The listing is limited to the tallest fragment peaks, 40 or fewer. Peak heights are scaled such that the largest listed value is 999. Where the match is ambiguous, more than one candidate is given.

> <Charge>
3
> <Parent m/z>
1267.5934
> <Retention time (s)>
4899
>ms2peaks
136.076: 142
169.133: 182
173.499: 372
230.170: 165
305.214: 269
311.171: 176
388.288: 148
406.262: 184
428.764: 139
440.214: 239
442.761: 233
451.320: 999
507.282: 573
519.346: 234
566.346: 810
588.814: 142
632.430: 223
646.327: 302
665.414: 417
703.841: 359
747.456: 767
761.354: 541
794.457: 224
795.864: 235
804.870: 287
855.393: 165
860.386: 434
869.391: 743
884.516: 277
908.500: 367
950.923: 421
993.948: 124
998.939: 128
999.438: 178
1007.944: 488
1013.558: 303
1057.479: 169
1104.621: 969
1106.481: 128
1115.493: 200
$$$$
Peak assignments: 136.076 (Y immonium), 305.214 (intact tag), 311.171 (internal-PVN), 406.262 (b1), 440.214 (internal-PVNE), 442.761 (b5(2+)), 451.320 (y1), 507.282 (b6(2+)), 519.346 (b2), 566.346 (y2), 588.814 (b7(2+)), 632.430 (b3), 646.327 (b8(2+)), 665.414 (y3), 703.841 (b9(2+)), 747.456 (b4), 761.354 (b10(2+)), 794.457 (y4), 795.864 (b11-H2O(2+)), 804.870 (b11(2+)), 860.386 (b12-H2O(2+)), 869.391 (b12(2+)), 884.516 (b5), 908.500 (y5), 950.923 (b13(2+)), 998.939 (b14-H2O(2+)), 999.438 (b14-NH3(2+)), 1007.944 (b14(2+)), 1013.558 (b6), 1057.479 (b15(2+)), 1104.621 (y7), 1106.481 (b16-NH3(2+))
Matches:
1. (+304.21)-TLLDHEYDDDSEYNVDSYSMPVNEVDK(+304.21), probability 0.99
Modified residues: a TMTpro tag on the N-terminus and a TMTpro tag on K27
Monoisotopic mass: 3799.7544 Da
Error: +1.0 ppm
Matched intensity: 89%
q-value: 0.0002
From protein: Clavesin-2 (Clvs2, A6JUQ6)
Protein positions: 264-290
Protein's organism: Rattus norvegicus
Observed mass: 3799.758 Da

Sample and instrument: Organism: Rattus norvegicus. Recorded for this sample: material: whole brain. The protease used was trypsin. The mass spectrometer used was Orbitrap Fusion, with HCD as the fragmentation method.